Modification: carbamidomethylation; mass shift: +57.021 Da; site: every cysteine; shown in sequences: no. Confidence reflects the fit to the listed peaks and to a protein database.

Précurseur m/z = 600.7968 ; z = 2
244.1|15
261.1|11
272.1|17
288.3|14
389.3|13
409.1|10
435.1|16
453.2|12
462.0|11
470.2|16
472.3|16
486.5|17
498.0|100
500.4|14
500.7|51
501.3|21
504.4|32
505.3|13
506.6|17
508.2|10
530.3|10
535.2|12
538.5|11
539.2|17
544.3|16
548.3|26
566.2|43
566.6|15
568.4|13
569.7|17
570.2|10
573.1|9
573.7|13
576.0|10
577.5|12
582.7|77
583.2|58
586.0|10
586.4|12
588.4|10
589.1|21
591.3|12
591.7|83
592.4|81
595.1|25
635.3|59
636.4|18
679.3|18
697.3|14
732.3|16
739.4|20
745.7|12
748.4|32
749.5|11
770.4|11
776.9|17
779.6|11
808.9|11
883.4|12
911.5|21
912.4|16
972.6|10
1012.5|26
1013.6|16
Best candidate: TSTYLMDTLR - near certain
Mods: none; Calculated mass: 1199.5856 Da; Error: -5.5 ppm; Matched intensity: 36%; Bonds covered: 7 of 9
Fragment assignments: prec-H2O²⁺ (591.7) | y5 (635.3) | b5 (566.2) | y6 (748.4) | y4 (504.4) | b5-H2O (548.3) | y8 (1012.5) | y7 (911.5) | y5 13C (636.4) | b6-H2O (679.3) | b3-H2O (272.1) | y8 13C (1013.6) | b4-H2O (435.1) | y7 13C (912.4) | y2 (288.3) | b6 (697.3) | y4 13C (505.3) | y3 (389.3) | b4 (453.2) | y6 13C (749.5)

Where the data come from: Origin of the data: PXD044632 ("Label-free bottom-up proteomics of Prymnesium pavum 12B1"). The sample material stems from Prymnesium parvum. Conditions of this sample: strain: 12B1; material: lyophilized cell pellet; extract: tryptic peptides (urea/SDS lysate). Cleaved with trypsin. How were the spectra acquired? On Orbitrap Fusion, using CID. Low-resolution MS/MS; allow 0.5 m/z on fragment masses.